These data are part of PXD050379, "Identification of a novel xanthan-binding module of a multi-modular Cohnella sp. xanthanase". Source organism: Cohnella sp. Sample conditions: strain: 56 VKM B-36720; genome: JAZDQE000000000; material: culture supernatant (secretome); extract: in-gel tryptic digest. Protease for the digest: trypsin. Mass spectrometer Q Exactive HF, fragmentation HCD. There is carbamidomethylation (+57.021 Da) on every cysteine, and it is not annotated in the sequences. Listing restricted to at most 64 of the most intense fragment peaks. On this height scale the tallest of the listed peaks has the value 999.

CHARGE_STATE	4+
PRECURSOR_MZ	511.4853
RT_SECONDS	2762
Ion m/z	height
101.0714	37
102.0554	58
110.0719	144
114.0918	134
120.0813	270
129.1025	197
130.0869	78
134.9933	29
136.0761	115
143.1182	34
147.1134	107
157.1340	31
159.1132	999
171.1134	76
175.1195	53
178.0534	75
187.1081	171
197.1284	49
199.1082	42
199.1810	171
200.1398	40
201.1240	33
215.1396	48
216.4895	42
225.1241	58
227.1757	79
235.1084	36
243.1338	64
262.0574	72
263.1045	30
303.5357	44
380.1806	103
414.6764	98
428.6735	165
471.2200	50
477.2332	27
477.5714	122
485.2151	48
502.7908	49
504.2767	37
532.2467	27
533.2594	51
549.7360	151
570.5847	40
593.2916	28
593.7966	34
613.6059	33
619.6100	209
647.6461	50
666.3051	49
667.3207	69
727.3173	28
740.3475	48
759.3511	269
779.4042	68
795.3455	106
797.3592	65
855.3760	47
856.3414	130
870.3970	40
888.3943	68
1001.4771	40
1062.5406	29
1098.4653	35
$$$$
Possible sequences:
- SVFDDHGFHIEPEEQEK	0.99
Mods: none
Formula: C90H127N23O32
Calculated monoisotopic mass: 2041.9017 Da
Precursor error: +5.1 ppm
Backbone bonds with an ion: 9 of 16
Source protein: Cytochrome c oxidase subunit 1 (ctaD, A0ABT6TQA1)
Residues: 581-597
Precursor neutral mass: 2041.912 Da
Order taken from the database: S1-V2, H6-H9, P12-E13, E14-E16
Fragment annotation: {"Q immonium": 101.0714, "E immonium": 102.0554, "H immonium": 110.0719, "F immonium": 120.0813, "y1-H2O": 129.1025, "y1-NH3": 130.0869, "y1": 147.1134, "a2": 159.1132, "b2": 187.1081, "int(IE-CO)": 215.1396, "int(IE-H2O)": 225.1241, "int(FD-CO)": 235.1084, "int(IE)": 243.1338, "int(FD)": 263.1045, "y6++": 380.1806, "y13+++": 532.2467, "y4": 533.2594, "y14+++": 570.5847, "y15+++": 619.6100, "y12++": 740.3475, "y6": 759.3511, "y14++": 855.3760, "y7-H2O": 870.3970, "y7": 888.3943, "y8": 1001.4771}